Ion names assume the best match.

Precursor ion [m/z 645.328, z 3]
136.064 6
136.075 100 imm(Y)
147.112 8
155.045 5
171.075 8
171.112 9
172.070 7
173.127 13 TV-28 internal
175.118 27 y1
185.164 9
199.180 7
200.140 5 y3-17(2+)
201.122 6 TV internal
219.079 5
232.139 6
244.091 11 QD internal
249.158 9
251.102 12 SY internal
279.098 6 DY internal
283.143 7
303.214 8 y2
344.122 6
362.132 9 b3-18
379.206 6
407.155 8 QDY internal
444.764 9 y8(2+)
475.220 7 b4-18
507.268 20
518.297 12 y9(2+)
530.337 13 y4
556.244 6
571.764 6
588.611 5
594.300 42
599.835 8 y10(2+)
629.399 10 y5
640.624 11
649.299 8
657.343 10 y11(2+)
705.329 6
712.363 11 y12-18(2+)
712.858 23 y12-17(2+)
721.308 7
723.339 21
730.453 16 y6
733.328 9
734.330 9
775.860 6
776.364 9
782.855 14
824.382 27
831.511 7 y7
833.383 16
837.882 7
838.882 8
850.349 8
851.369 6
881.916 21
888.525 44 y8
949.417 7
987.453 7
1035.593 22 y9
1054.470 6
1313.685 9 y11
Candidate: ESYLQDYFGTTVNIKR
Confidence: 99%
Runners-up: n/a
Theoretical neutral mass: 1932.9581 Da
Explained intensity: 51%
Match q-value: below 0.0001
Species: Bacillus atrophaeus
Observed mass: 1932.962 Da
Order taken from the database: E1-Q5, N13-I14

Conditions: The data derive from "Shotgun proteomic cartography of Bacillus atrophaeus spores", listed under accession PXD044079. Species: Bacillus atrophaeus ATCC 9372. For digestion, trypsin was used. Instrument used: Q Exactive HF.